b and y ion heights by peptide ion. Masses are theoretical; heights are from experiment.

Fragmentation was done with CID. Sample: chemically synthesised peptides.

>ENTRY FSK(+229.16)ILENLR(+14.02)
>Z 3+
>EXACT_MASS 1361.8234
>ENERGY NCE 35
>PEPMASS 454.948
|mz|rel_int|ion|
|:-:|:-:|:-:|
|189.135|4|y1+|
|235.108|5|b2+|
|296.686|7|b3++|
|302.219|4|y2+|
|329.698|13|y5++|
|353.228|25|b4++|
|386.240|15|y6++|
|409.771|35|b5++|
|416.262|17|y3+|
|474.292|6|b6++|
|531.313|3|b7++|
|545.304|100|y4+|
|564.869|29|y7++|
|587.855|3|b8++|
|592.366|39|b3+|
|608.385|11|y8++|
|658.388|67|y5+|
|705.450|11|b4+|
|771.472|6|y6+|

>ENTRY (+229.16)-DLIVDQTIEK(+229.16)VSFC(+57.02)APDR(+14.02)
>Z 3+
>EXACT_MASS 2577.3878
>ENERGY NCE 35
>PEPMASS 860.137
|mz|rel_int|ion|
|:-:|:-:|:-:|
|316.645|1|y5++|
|345.197|23|b1+|
|390.179|3|y6++|
|401.214|4|y3+|
|458.281|25|b2+|
|472.251|6|y4+|
|571.365|31|b3+|
|632.282|7|y5+|
|661.858|38|y9++|
|670.434|20|b4+|
|726.379|16|y10++|
|779.350|14|y6+|
|782.921|16|y11++|
|785.461|99|b5+|
|807.479|62|b10++|
|833.445|16|y12++|
|866.383|19|y7+|
|897.474|100|y13++|
|900.530|23|b12++|
|913.519|10|b6+|
|954.988|22|y14++|
|965.451|38|y8+|
|974.064|12|b13++|
|1004.522|41|y15++|
|1014.567|10|b7+|
|1054.079|22|b14++|
|1061.064|31|y16++|
|1089.598|33|b15++|
|1117.606|41|y17++|
|1127.651|6|b8+|
|1138.124|2|b16++|
|1195.638|54|b17++|
|1256.694|16|b9+|
|1322.709|8|y9+|
|1451.751|5|y10+|
|1564.835|4|y11+|
|1613.951|1|b10+|

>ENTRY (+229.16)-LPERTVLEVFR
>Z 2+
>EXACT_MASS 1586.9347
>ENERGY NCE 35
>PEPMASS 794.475
|mz|rel_int|ion|
|:-:|:-:|:-:|
|343.254|17|b1+|
|381.729|2|y6++|
|421.256|20|y3+|
|510.303|4|y8++|
|569.350|11|b3+|
|584.350|11|b8++|
|623.351|9|y10++|
|633.885|13|b9++|
|663.382|4|y5+|
|707.419|15|b10++|
|725.451|6|b4+|
|762.451|100|y6+|
|863.499|9|y7+|
|925.567|4|b6+|
|1019.600|9|y8+|
|1038.651|4|b7+|
|1167.693|28|b8+|
|1245.695|6|y10+|
|1266.762|4|b9+|
|1413.830|17|b10+|

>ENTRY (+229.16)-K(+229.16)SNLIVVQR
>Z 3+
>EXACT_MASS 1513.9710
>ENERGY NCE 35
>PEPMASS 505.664
|mz|rel_int|ion|
|:-:|:-:|:-:|
|175.119|14|y1+|
|251.161|1|y4++|
|294.218|6|b1++|
|303.178|2|y2+|
|337.734|4|b2++|
|394.755|43|b3++|
|402.246|6|y3+|
|451.297|61|b4++|
|501.314|9|y4+|
|507.839|11|b5++|
|557.373|100|b6++|
|587.428|1|b1+|
|606.908|50|b7++|
|614.398|19|y5+|
|670.937|44|b8++|
|727.482|8|y6+|
|788.503|1|b3+|
|841.525|3|y7+|
|901.587|2|b4+|
|928.557|6|y8+|
|1014.671|2|b5+|
|1113.740|1|b6+|
|1212.808|1|b7+|

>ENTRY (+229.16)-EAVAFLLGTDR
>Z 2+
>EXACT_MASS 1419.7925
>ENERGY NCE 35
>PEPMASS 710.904
|mz|rel_int|ion|
|:-:|:-:|:-:|
|290.146|2|y2+|
|359.213|56|b1+|
|391.194|2|y3+|
|430.250|73|b2+|
|448.215|18|y4+|
|529.318|69|b3+|
|561.299|20|y5+|
|600.355|71|b4+|
|674.383|25|y6+|
|747.424|95|b5+|
|821.452|39|y7+|
|860.508|100|b6+|
|892.489|79|y8+|
|973.592|61|b7+|
|991.557|45|y9+|
|1030.613|16|b8+|
|1062.594|73|y10+|
|1131.661|6|b9+|
|1246.688|64|b10+|

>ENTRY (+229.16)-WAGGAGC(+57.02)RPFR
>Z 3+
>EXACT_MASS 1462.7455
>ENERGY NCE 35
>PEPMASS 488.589
|mz|rel_int|ion|
|:-:|:-:|:-:|
|175.119|25|y1+|
|210.124|4|y3++|
|288.174|18|y4++|
|322.187|7|y2+|
|368.190|3|y5++|
|396.700|6|y6++|
|416.250|19|b1+|
|419.240|82|y3+|
|432.219|5|y7++|
|460.730|12|y8++|
|523.264|54|b8++|
|524.759|57|y10++|
|544.308|19|b3+|
|571.790|5|b9++|
|575.341|1|y4+|
|601.330|77|b4+|
|645.324|100|b10++|
|672.367|38|b5+|
|729.388|23|b6+|
|889.419|7|b7+|

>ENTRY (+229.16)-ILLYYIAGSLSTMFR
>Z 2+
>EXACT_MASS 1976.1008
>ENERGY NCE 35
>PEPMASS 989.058
|mz|rel_int|ion|
|:-:|:-:|:-:|
|343.254|42|b1+|
|421.215|13|y7++|
|453.228|4|y3+|
|456.338|100|b2+|
|485.245|4|y9++|
|541.787|10|y10++|
|554.276|4|y4+|
|569.422|63|b3+|
|623.318|2|y11++|
|641.308|10|y5+|
|704.850|17|y12++|
|732.486|62|b4+|
|754.392|15|y6+|
|761.392|10|y13++|
|817.934|12|y14++|
|841.424|17|y7+|
|895.549|58|b5+|
|898.445|54|y8+|
|969.482|73|y9+|
|1008.633|29|b6+|
|1079.670|33|b7+|
|1082.566|44|y10+|
|1136.692|12|b8+|
|1223.724|4|b9+|
|1245.630|63|y11+|
|1408.693|62|y12+|
|1423.840|4|b11+|
|1521.777|33|y13+|
|1634.861|35|y14+|

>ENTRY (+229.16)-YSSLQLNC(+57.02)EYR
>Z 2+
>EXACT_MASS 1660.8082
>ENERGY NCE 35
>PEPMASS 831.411
|mz|rel_int|ion|
|:-:|:-:|:-:|
|338.182|49|y2+|
|393.234|44|b1+|
|427.695|1|y6++|
|467.225|8|y3+|
|480.266|18|b2+|
|548.266|2|y8++|
|567.298|33|b3+|
|627.255|17|y4+|
|635.298|1|y10++|
|680.382|35|b4+|
|741.298|22|y5+|
|808.440|100|b5+|
|854.383|26|y6+|
|921.524|36|b6+|
|982.441|38|y7+|
|1035.567|27|b7+|
|1095.525|22|y8+|
|1182.557|30|y9+|
|1195.598|9|b8+|
|1269.589|80|y10+|
|1324.641|69|b9+|
|1487.704|22|b10+|

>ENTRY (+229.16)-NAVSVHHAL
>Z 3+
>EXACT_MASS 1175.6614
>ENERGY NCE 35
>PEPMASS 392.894
|mz|rel_int|ion|
|:-:|:-:|:-:|
|132.102|8|y1+|
|203.139|5|y2+|
|239.132|4|y4++|
|288.666|12|y5++|
|332.182|32|y6++|
|340.198|9|y3+|
|344.213|9|b1+|
|381.716|3|y7++|
|415.250|100|b2+|
|417.235|2|y8++|
|419.243|7|b6++|
|477.257|31|y4+|
|487.772|42|b7++|
|514.319|30|b3+|
|523.291|57|b8++|
|576.325|12|y5+|
|601.351|13|b4+|
|663.357|59|y6+|
|700.419|4|b5+|
|837.478|4|b6+|

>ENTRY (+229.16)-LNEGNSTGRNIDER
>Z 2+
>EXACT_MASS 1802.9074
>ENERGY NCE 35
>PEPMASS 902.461
|mz|rel_int|ion|
|:-:|:-:|:-:|
|304.162|35|y2+|
|343.254|2|b1+|
|419.188|1|y3+|
|457.297|4|b2+|
|480.746|1|y8++|
|586.340|16|b3+|
|609.795|4|y11++|
|636.828|1|b10++|
|643.361|1|b4+|
|646.315|5|y5+|
|674.316|2|y12++|
|693.370|1|b11++|
|731.337|6|y13++|
|750.884|34|b12++|
|757.404|4|b5+|
|815.405|26|b13++|
|844.436|5|b6+|
|859.438|4|y7+|
|945.484|2|b7+|
|1002.505|1|b8+|
|1047.518|2|y9+|
|1158.606|4|b9+|
|1218.582|10|y11+|
|1272.649|2|b10+|
|1385.733|3|b11+|
|1500.760|100|b12+|
|1629.803|17|b13+|